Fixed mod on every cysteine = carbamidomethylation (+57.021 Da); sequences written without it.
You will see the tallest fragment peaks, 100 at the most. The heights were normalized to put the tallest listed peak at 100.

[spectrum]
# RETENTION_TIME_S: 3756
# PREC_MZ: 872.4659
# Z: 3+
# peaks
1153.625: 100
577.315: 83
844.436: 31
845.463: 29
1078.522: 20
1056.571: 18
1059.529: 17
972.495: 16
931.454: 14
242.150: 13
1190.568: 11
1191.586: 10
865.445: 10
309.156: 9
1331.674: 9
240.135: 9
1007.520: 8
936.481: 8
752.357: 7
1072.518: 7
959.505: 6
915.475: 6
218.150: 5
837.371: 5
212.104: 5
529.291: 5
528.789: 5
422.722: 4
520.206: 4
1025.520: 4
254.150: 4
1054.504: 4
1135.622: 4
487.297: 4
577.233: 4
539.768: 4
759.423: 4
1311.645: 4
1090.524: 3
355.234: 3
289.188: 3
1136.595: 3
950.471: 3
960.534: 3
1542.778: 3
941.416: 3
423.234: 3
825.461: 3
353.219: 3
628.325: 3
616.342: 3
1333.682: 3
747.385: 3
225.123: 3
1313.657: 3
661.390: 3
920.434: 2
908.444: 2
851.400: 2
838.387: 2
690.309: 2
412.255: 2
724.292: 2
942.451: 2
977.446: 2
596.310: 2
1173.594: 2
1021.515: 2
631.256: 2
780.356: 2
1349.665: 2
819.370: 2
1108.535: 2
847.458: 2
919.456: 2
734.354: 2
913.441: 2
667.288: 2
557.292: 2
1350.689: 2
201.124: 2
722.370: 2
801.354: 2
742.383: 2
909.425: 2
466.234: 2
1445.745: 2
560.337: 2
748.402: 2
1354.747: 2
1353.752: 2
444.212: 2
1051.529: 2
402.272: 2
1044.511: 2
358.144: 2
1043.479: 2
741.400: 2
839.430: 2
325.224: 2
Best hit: LQLGPSYGDFLASLPPNPSTSALAAK
Estimated probability: 0.99
Calculated monoisotopic mass: 2614.3643 Da
Mass error: +4.4 ppm
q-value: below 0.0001
Protein match: V-type proton ATPase subunit (FUG_LOCUS562326, A0A2H3H1T1)
Protein's organism: Gibberella zeae
Order not shown by the fragments: L1-Q2, P5-D9, L11-S13, P16-S19, S21-A22, A25-K26
Peak labels:
201.124  y2-NH3
212.104  int(PN)
218.150  y2
225.123  b2-NH3
242.150  b2
289.188  y3
309.156  int(PPN)
355.234  b3
402.272  y4
412.255  b4
444.212  int(PSTSA)
520.206  int(PSYGD)
528.789  y11++
529.291  y11++ M+1
557.292  int(PSTSAL)
560.337  y6
577.315  y12++
661.390  y7
741.400  b7-H2O
742.383  b7-NH3
913.441  b9-H2O
931.454  b9
1056.571  y11
1078.522  b10
1135.622  y12-H2O
1136.595  y12-NH3
1153.625  y12
1173.594  b11-H2O
1331.674  b13-H2O
1349.665  b13
1445.745  b14-NH3
1542.778  b15-NH3

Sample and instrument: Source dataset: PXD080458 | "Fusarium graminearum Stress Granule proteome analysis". Taxon: Fusarium graminearum. Digestion of the proteins employed trypsin. Recorded on Q Exactive.